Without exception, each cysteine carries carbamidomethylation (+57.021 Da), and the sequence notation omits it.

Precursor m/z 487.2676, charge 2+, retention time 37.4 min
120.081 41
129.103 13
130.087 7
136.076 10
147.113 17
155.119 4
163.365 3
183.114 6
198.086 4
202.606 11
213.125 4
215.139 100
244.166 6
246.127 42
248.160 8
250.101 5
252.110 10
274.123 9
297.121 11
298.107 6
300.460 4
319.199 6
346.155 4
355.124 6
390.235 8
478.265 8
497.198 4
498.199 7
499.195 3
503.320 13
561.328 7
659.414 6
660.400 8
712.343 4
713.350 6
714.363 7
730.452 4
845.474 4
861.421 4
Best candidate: QDAGVIATAK
Match probability: 99%
Modified residues: none
Error: -3.5 ppm
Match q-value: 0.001
Protein match: Probable beta-glucosidase A (bglA, Q2UUD6)
Position in protein: 181-190
Species: Aspergillus oryzae
Cleavage: one end was not made by the enzyme
Fragment ions:
129.103 y1-H2O
130.087 y1-NH3
147.113 y1
297.121 b3-H2O
298.107 b3-NH3
319.199 y3
355.124 b4-NH3
390.235 y4
478.265 p-H2O^2+
503.320 y5
659.414 y7
730.452 y8
845.474 y9

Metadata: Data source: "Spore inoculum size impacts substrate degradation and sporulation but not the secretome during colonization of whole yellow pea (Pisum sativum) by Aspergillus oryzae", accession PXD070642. Species in the dataset: Lathyrus oleraceus and Aspergillus oryzae RIB40. Aqueous extracts of colonized peas; SDC lysis, TCEP/CAA reduction-alkylation, Lys-C/trypsin digestion, C18 cleanup; nanoLC C18 85 min gradient, Orbitrap Exploris 480 DDA HCD, technical triplicates. Conditions of this sample: material: aqueous extract of colonized pea; time: 7 days; medium: whole yellow pea (solid-state fermentation). Proteins were cut into peptides with trypsin. Spectrometer: Orbitrap Exploris 480.